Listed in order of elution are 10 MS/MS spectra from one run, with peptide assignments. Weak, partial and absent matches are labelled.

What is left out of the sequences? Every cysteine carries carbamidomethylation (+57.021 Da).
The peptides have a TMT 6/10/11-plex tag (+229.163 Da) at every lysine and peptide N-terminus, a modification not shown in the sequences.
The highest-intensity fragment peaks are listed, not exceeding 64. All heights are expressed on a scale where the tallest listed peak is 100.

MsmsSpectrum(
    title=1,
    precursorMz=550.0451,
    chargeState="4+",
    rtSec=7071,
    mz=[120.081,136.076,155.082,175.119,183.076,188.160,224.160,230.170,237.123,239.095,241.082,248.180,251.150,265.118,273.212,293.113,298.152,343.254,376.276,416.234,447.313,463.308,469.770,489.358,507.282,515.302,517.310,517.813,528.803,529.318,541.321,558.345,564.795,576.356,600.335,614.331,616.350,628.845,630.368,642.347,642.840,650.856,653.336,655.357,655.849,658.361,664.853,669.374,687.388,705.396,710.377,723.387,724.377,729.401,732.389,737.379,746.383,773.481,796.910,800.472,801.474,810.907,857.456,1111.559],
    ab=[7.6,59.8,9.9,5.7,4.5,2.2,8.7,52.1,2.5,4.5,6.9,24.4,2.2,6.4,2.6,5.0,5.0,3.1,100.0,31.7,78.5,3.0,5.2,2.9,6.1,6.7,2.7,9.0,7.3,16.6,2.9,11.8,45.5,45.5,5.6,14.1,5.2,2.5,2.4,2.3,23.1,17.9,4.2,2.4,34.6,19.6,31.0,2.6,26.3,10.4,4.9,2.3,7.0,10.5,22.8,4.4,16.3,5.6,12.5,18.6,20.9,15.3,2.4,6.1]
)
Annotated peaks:
Imm-Y 136.076
y2 2+ 224.160
tag ion 230.170
int TY-CO 237.123
int TY 265.118
a1 273.212
int YE 293.113
y1 376.276
b2 416.234
y2 447.313
b7 2+ 507.282
b3 529.318
y3-H2O 558.345
b8 2+ 564.795
y3 576.356
b9 2+ 614.331
a4 630.368
b10-H2O 2+ 655.849
b4 658.361
b10 2+ 664.853
y4-H2O 687.388
y4 705.396
b5 729.401
b11-H2O 2+ 737.379
b11 2+ 746.383
b12 2+ 810.907
b6 857.456
b8-NH3 1111.559
Interpretation: ADLEAQRDVTYEEAK via the M+1 peak
Probability correct: 0.99
Mods: only the fixed ones
Monoisotopic mass: 2195.1476 Da

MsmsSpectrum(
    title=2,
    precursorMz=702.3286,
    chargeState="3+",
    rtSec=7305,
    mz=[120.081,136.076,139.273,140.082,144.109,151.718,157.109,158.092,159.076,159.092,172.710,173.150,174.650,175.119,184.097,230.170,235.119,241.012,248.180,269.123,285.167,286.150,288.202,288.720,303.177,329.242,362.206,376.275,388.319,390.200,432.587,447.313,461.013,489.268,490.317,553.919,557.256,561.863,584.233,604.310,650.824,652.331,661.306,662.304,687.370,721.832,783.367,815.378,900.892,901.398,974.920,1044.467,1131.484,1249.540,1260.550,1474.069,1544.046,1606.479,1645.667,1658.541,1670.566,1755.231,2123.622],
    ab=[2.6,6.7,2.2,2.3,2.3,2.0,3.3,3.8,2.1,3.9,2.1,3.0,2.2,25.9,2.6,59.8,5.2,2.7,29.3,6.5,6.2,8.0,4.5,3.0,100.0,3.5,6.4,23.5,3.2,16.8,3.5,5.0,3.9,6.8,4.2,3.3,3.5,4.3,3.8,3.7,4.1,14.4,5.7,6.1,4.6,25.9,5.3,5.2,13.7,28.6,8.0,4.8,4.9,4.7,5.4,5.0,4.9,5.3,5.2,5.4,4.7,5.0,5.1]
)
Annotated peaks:
Imm-Y 136.076
y1-H2O 157.109
y1-NH3 158.092
int AS 159.076
Imm-W 159.092
y1 175.119
tag ion 230.170
y2-H2O 285.167
y2-NH3 286.150
y2 303.177
a1 362.206
b1 390.200
b2 489.268
b3 652.331
y5 661.306
y5 iso1 662.304
b10 2+ 721.832
b4 783.367
b13 2+ 900.892
b13 2+ iso1 901.398
y9-NH3 1131.484
Interpretation: CVYMTASREDWGDQR via the M+2 peak
Probability correct: 0.99
Mods: only the fixed ones
Monoisotopic mass: 2101.9512 Da

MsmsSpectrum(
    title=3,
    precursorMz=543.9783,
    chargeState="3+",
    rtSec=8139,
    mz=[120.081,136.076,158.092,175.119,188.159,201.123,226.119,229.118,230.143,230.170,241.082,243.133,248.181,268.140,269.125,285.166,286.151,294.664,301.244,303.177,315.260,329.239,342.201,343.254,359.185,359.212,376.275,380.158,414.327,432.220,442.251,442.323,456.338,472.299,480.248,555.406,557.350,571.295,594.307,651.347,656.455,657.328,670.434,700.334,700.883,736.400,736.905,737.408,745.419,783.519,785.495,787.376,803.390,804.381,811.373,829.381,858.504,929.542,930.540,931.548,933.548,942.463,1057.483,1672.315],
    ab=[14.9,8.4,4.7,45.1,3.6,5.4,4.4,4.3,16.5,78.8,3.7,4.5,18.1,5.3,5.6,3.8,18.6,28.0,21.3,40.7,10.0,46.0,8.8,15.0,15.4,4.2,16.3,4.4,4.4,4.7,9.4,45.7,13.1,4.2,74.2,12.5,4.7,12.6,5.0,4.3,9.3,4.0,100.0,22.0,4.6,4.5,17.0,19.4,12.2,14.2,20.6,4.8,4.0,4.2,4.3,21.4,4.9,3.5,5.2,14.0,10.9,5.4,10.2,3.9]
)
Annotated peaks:
y1-NH3 158.092
y1 175.119
int LD-CO 201.123
int LD 229.118
y3 2+ 230.143
tag ion 230.170
int LE 243.133
y2-H2O 285.166
y2-NH3 286.151
y4 2+ 294.664
a1 301.244
y2 303.177
b1 329.239
int ILD 342.201
y5 2+ 359.185
a2 414.327
y3-NH3 442.251
b2 442.323
y7 2+ 480.248
b3 555.406
y4-NH3 571.295
y9 2+ 594.307
b4 670.434
y5-NH3 700.334
b5 783.519
y6-NH3 829.381
y7-NH3 942.463
y8-NH3 1057.483
Interpretation: VILDLEEERQR via the M+1 peak
Probability correct: 0.99
Mods: only the fixed ones
Monoisotopic mass: 1627.9096 Da

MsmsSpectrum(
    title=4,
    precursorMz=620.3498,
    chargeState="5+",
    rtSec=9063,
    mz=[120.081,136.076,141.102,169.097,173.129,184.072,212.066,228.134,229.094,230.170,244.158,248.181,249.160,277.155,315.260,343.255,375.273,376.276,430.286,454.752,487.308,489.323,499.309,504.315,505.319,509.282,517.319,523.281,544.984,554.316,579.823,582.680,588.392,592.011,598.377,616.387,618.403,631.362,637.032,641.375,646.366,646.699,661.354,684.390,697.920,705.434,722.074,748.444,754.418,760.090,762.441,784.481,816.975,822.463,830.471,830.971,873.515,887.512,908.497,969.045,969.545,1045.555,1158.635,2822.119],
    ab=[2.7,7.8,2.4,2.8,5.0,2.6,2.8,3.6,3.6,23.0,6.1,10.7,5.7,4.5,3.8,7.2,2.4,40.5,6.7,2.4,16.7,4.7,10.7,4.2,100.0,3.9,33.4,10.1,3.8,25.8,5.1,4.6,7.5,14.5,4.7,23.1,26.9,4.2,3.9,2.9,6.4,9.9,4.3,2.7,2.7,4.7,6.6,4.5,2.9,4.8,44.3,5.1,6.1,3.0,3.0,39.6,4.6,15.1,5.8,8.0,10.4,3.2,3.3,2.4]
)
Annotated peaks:
Imm-Y 136.076
int PA-CO 141.102
int PA 169.097
int IN 228.134
int NN 229.094
tag ion 230.170
y2-H2O 2+ 244.158
int LY-CO 249.160
int LY 277.155
a1 315.260
b1 343.255
y1 376.276
b2 430.286
y2-H2O 487.308
a3 489.323
b3-H2O 499.309
y2 505.319
b3 517.319
b13 3+ 554.316
a4 588.392
b14 3+ 592.011
b4-H2O 598.377
b4 616.387
y3 618.403
b10 2+ 641.375
b15 3+ 646.366
b15 3+ iso1 646.699
b11 2+ 697.920
y4 705.434
b17 3+ 722.074
b18 3+ 760.090
b12 2+ 762.441
b6 784.481
b13-NH3 2+ 822.463
b13 2+ 830.971
b14 2+ 887.512
y13 2+ 908.497
b15 2+ 969.045
b15 2+ iso1 969.545
Interpretation: ISSVPAINNRLEHLYLNNNSIEK via the M+1 peak
Probability correct: 0.98
Mods: only the fixed ones
Monoisotopic mass: 3095.7133 Da

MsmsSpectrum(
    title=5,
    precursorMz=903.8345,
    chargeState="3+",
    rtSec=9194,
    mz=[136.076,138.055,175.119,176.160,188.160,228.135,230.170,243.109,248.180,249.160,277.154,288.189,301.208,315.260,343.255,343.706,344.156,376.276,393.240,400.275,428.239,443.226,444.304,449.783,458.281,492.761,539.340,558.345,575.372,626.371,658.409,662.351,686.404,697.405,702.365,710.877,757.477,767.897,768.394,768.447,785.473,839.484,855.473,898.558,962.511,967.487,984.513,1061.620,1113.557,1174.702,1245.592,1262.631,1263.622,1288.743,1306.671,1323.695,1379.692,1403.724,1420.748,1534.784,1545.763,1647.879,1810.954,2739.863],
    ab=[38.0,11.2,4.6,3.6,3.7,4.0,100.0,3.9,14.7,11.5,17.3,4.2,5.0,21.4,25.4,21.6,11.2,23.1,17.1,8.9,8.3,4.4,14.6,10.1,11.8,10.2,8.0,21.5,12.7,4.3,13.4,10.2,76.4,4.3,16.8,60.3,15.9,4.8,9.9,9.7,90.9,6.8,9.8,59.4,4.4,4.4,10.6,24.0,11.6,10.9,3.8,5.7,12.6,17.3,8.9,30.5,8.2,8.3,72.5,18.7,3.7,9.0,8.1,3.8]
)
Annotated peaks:
Imm-Y 136.076
int QV 228.135
tag ion 230.170
int NQ 243.109
int IY-CO 249.160
int IY 277.154
a1 315.260
b1 343.255
int TNQ 344.156
y1 376.276
y4 2+ 428.239
int TNQV 443.226
b2 444.304
y5 2+ 492.761
y2 539.340
b3 558.345
a4 658.409
y8 2+ 662.351
b4 686.404
y9-NH3 2+ 702.365
y9 2+ 710.877
a5 757.477
y10 2+ 767.897
y10 2+ iso1 768.394
b5-NH3 768.447
b5 785.473
y4 855.473
b6 898.558
y13 2+ 962.511
y5-NH3 967.487
y5 984.513
b7 1061.620
y6 1113.557
b8 1174.702
b9 1288.743
y8-NH3 1306.671
y8 1323.695
y9-NH3 1403.724
y9 1420.748
y10 1534.784
y11 1647.879
Interpretation: ITNQVIYLNPPIEECRYK via the M+1 peak
Probability correct: 0.99
Mods: only the fixed ones
Monoisotopic mass: 2707.4773 Da

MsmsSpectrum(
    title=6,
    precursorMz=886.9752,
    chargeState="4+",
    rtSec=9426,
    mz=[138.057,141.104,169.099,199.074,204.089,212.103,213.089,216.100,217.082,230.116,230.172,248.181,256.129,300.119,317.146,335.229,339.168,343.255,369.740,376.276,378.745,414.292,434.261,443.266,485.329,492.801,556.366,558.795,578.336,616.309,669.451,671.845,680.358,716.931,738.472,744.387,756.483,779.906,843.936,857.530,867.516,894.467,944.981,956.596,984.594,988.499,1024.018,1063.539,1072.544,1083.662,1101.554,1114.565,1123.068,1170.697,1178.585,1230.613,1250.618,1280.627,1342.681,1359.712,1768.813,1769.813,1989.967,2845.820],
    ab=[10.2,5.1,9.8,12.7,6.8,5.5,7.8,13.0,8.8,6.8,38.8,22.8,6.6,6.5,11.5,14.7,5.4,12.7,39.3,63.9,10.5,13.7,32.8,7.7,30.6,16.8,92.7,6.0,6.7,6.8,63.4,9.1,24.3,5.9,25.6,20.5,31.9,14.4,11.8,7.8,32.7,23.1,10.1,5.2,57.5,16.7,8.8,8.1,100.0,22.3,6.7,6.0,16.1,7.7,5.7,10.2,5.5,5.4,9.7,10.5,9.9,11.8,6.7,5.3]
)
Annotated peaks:
int PA-CO 141.104
int PA 169.099
int SE-H2O 199.074
int QT-H2O 212.103
int SQ 216.100
int SE 217.082
int QT 230.116
tag ion 230.172
int PAS 256.129
int SQT 317.146
b1 343.255
y1 376.276
b2 414.292
b3 485.329
b4 556.366
y3 578.336
b5 669.451
y10-NH3 2+ 671.845
y10 2+ 680.358
b6-H2O 738.472
y12 2+ 744.387
b6 756.483
y13 2+ 779.906
y14 2+ 843.936
b7-H2O 867.516
y6 894.467
y16 2+ 944.981
a8 956.596
b8 984.594
y17 2+ 988.499
y18 2+ 1024.018
y19-H2O 2+ 1063.539
y19 2+ 1072.544
b9 1083.662
y20 2+ 1123.068
b10 1170.697
y21-NH3 2+ 1178.585
y22 2+ 1230.613
y10-NH3 1342.681
y10 1359.712
Interpretation: LAAAISEVVSQTPASTTQAGAPPRDTSQSDK via the M+2 peak
Probability correct: 0.99
Mods: only the fixed ones
Monoisotopic mass: 3541.8630 Da

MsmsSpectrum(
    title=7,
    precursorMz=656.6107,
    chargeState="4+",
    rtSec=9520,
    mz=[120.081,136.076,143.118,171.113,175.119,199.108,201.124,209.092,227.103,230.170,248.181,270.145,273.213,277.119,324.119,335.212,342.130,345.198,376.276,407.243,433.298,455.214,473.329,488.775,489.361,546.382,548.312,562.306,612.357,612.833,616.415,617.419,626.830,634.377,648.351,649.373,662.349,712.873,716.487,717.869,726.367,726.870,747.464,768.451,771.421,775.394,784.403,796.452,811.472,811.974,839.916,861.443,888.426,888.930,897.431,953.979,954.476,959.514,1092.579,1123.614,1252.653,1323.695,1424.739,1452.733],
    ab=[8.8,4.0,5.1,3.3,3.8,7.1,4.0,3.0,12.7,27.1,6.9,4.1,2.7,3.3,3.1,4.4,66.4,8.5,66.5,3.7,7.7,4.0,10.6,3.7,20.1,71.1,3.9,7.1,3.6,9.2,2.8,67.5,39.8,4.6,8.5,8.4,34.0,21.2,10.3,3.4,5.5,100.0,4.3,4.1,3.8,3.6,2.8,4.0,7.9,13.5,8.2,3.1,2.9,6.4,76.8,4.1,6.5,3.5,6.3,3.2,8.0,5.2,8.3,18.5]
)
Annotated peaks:
Imm-F 120.081
Imm-Y 136.076
int VA-CO 143.118
int VA 171.113
int EP-CO 199.108
int EP-H2O 209.092
int EP 227.103
tag ion 230.170
a1 273.213
int FE 277.119
int PED-H2O 324.119
int PED 342.130
y1 376.276
b5 2+ 407.243
int PEDL 455.214
b6 2+ 488.775
y2 489.361
y3 546.382
b7 2+ 562.306
y4 617.419
b8 2+ 626.830
b9 2+ 662.349
y5 716.487
b10-H2O 2+ 717.869
b10 2+ 726.870
b11 2+ 775.394
b5-NH3 796.452
b12 2+ 839.916
b13-H2O 2+ 888.426
b13-H2O 2+ iso1 888.930
b13 2+ 897.431
b14 2+ 953.979
b14 2+ iso1 954.476
b6-NH3 959.514
b7 1123.614
b8 1252.653
b9 1323.695
a10 1424.739
b10 1452.733
Interpretation: ALRNEYFEAEPEDLVAGIK via the M+1 peak
Probability correct: 0.99
Mods: only the fixed ones
Monoisotopic mass: 2621.4107 Da

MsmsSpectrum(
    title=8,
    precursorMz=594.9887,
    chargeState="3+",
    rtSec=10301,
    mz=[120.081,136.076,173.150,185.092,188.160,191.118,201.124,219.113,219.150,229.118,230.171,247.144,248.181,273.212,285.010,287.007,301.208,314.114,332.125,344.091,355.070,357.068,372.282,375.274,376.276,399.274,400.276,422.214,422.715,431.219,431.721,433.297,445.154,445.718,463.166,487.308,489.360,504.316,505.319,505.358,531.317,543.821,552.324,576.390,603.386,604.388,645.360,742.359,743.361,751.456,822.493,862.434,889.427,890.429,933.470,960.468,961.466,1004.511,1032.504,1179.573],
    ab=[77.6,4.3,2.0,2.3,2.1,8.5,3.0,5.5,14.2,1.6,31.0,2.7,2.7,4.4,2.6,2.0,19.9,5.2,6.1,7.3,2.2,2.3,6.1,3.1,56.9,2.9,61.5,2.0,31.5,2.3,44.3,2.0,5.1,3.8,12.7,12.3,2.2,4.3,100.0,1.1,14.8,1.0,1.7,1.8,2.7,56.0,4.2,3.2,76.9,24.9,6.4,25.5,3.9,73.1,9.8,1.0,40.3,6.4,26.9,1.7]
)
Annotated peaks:
Imm-F 120.081
int FA-CO 191.118
int VE-CO 201.124
int FA 219.113
int FV-CO 219.150
int VE 229.118
tag ion 230.171
int FV 247.144
a1 273.212
b1 301.208
int MD(-18.01)D 344.091
a2 372.282
y1 376.276
b2 400.276
y2-H2O 487.308
y2 505.319
b3 531.317
y3 604.388
b5 743.361
y4 751.456
y5 822.493
a6 862.434
b6 890.429
a7 933.470
b7 961.466
a8 1004.511
b8 1032.504
b9 1179.573
Interpretation: AVMD(-18.01)DFAAFVEK
Probability correct: 0.45
Competing matches: AVMDD(-18.01)FAAFVEK [0.45]

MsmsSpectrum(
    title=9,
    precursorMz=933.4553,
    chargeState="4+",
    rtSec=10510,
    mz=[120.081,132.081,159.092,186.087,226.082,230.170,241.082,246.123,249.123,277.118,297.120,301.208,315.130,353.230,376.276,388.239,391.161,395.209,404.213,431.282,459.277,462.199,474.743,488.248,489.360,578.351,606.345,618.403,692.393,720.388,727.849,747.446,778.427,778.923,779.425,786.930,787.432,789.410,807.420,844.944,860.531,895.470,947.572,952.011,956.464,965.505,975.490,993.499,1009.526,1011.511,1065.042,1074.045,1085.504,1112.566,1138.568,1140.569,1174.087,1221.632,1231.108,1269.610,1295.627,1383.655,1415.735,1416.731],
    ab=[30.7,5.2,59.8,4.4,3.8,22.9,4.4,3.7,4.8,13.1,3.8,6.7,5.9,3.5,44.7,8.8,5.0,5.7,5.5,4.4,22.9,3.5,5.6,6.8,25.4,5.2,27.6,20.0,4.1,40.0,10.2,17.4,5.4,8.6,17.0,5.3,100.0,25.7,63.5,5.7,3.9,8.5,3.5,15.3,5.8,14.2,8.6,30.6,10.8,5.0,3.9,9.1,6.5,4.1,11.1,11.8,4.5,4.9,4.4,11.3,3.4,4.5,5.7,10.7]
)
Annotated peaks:
Imm-F 120.081
Imm-W 159.092
int NA 186.087
tag ion 230.170
int FE-CO 249.123
int FE 277.118
int ENA-H2O 297.120
b1 301.208
int ENA 315.130
int PVR 353.230
y1 376.276
b2 388.239
int FEN 391.161
a3 431.282
b3 459.277
int FENA 462.199
y2 489.360
a4 578.351
b4 606.345
y3 618.403
a5 692.393
b5 720.388
y4 747.446
y11-H2O 2+ 778.427
y11-NH3 2+ 778.923
a6 779.425
y11 2+ 787.432
b6-H2O 789.410
b6 807.420
y12 2+ 844.944
y5 860.531
y13 2+ 895.470
y14 2+ 952.011
a7 965.505
b7-H2O 975.490
b7 993.499
y15 2+ 1009.526
y16-H2O 2+ 1065.042
y16 2+ 1074.045
a8 1112.566
y17 2+ 1138.568
b8 1140.569
y18 2+ 1174.087
y8 1221.632
y19 2+ 1231.108
b9 1269.610
y20 2+ 1295.627
b10 1383.655
Interpretation: ASAFNSWFENAEEDLTDPVRCNSLEEIK via the M+1 peak
Probability correct: 0.99
Mods: only the fixed ones
Monoisotopic mass: 3728.8034 Da

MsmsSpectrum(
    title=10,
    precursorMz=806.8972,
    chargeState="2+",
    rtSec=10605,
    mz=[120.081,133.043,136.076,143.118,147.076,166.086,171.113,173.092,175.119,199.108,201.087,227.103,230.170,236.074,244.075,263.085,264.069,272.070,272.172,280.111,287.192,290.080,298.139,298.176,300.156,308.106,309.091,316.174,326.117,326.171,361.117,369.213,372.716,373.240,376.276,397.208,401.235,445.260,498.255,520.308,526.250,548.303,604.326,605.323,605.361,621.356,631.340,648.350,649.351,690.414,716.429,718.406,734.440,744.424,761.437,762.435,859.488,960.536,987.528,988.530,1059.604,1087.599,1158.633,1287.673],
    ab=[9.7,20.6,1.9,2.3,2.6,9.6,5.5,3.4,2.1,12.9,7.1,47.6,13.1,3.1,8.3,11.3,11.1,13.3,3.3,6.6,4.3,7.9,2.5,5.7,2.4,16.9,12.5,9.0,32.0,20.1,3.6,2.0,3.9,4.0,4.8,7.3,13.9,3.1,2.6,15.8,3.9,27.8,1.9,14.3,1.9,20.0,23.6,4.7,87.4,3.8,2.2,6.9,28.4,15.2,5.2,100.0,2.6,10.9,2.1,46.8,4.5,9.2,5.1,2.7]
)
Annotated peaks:
Imm-F 120.081
Imm-C(cam) 133.043
int VA-CO 143.118
y1 166.086
int VA 171.113
int AE-CO 173.092
int PE-CO 199.108
int AE 201.087
int PE 227.103
tag ion 230.170
int EC-H2O 272.070
b1 287.192
int EC 290.080
int EVA 300.156
y2-H2O 308.106
y2 326.117
int PEV 326.171
int AEC 361.117
a2 373.240
int PEVA 397.208
b2 401.235
a3 520.308
int PEVAE 526.250
b3 548.303
a4 621.356
b4-H2O 631.340
b4 649.351
a5 734.440
b5-H2O 744.424
b5 762.435
b6 859.488
a7 960.536
b7 988.530
a8 1059.604
b8 1087.599
b9 1158.633
b10 1287.673
Interpretation: GNFTLPEVAECF
Probability correct: 0.99
Mods: only the fixed ones
Monoisotopic mass: 1611.7806 Da

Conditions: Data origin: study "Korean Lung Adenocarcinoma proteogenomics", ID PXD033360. Sample origin: Homo sapiens. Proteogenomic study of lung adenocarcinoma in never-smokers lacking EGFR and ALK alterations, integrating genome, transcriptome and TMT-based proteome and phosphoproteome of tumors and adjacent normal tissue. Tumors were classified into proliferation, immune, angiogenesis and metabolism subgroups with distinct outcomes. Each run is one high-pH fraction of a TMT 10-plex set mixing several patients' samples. Conditions of this sample: material: lung tissue; clinical group: never-smoker lung adenocarcinoma without EGFR or ALK alteration; extract: tryptic peptides, high-pH reversed-phase fraction, global proteome; fraction: 11. Digestion protease: trypsin. Recorded with HCD fragmentation (instrument: Q Exactive).